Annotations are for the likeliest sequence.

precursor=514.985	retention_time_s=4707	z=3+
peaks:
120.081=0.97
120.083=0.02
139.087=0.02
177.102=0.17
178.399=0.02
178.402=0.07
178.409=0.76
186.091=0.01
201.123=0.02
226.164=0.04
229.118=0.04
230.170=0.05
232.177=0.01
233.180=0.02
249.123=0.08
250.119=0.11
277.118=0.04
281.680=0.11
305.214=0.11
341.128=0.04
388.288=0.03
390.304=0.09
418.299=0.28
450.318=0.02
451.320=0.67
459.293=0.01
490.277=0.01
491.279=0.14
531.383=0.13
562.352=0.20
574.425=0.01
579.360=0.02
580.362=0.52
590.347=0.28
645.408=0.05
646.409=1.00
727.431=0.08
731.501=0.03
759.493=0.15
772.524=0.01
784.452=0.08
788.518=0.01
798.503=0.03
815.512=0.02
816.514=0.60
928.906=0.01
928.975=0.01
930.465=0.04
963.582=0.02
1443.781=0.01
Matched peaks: 451.320 [y(1) +K(tmtpro)], 226.164 [y(1)++], 580.362 [y(2) +E], 727.431 [y(3) +F], 784.452 [y(4) +G], 418.299 [b(1) +(tmtpro)-I], 531.383 [b(2) +L], 646.409 [b(3) +D], 759.493 [b(4) +L], 816.514 [b(5) +G], 963.582 [b(6) +F], 562.352 [y(2)-H2O], 281.680 [y(2)-H2O++], 798.503 [b(5)-H2O], 390.304 [a(1)], 731.501 [a(4)], 788.518 [a(5)], 201.123 [LD-CO internal], 229.118 [LD internal], 249.123 [FE-CO internal], 277.118 [FE internal], 120.081 [immonium F], 305.214 [whole tag]
Potential peptides:
1. (tmtpro)-ILDLGFEK(tmtpro): near certain
Formula: C60[13C]14H121N11[15N]4O19 | Explained intensity: 73% | Cleavages seen: 7 of 7 | Source protein: ATP-dependent DNA helicase DDX31 (DDX31, Q9H8H2) | Residues: 393-400 | Neutral mass: 1541.933 Da | Order taken from the database: none

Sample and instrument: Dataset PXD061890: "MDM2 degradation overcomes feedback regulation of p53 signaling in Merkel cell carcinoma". Taxonomy: Homo sapiens. Proteolysis was carried out with trypsin. MS instrument: Orbitrap Fusion Lumos | fragmentation: HCD.